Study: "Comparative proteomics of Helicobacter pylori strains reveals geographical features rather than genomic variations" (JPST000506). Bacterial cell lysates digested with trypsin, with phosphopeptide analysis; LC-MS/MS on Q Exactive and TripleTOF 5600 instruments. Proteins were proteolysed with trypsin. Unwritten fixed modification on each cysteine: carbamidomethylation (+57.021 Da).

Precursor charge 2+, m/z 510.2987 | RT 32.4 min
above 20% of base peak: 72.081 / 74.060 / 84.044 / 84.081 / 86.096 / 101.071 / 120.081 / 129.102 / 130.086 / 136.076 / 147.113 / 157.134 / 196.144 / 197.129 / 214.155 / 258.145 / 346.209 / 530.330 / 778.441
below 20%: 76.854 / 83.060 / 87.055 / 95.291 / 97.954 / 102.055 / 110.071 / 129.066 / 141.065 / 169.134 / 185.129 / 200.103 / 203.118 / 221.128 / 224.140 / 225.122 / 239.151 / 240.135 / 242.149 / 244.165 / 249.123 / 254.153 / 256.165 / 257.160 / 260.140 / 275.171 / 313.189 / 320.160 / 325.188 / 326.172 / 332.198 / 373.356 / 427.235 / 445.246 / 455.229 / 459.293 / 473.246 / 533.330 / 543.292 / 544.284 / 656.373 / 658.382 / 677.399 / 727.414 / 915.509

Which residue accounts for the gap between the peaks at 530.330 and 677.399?
Gap of 147.069 observed, consistent with residue mass 147.068 for phenylalanine (F).

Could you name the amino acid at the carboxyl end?
It is lysine (K).

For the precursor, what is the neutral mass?
1018.583 Da. Working: subtract the proton mass 1.00728 from the m/z, then multiply by 2.

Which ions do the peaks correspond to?
immonium T	74.060
immonium Q-NH3	84.044
immonium K-NH3	84.081
immonium L/I	86.096
a(1)	101.071
immonium F	120.081
y(1)-H2O	129.102
y(1)-NH3	130.086
y(1)	147.113
int AL-CO	157.134
int AL	185.129
int AQ	200.103
a(2)	214.155
int TF-CO	221.128
b(2)-H2O	224.140
b(2)-NH3	225.122
b(2)	242.149
int TF	249.123
int ALA	256.165
y(2)-H2O	257.160
y(2)-NH3	258.145
y(2)	275.171
int LAQ	313.189
int TFA	320.160
b(3)-H2O	325.188
b(3)-NH3	326.172
int FAL	332.198
y(3)	346.209
y(4)	459.293
y(5)	530.330
b(5)-H2O	543.292
b(6)-H2O	656.373
y(6)	677.399
b(7)-H2O	727.414
y(7)	778.441

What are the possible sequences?
#1 QLTFALAQK - 0.99

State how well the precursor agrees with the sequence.
The error is +1.7 ppm, given a calculated m/z of 510.2978.

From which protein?
S-adenosylmethionine synthase (metK, P56460, Helicobacter pylori), residues 144 to 152.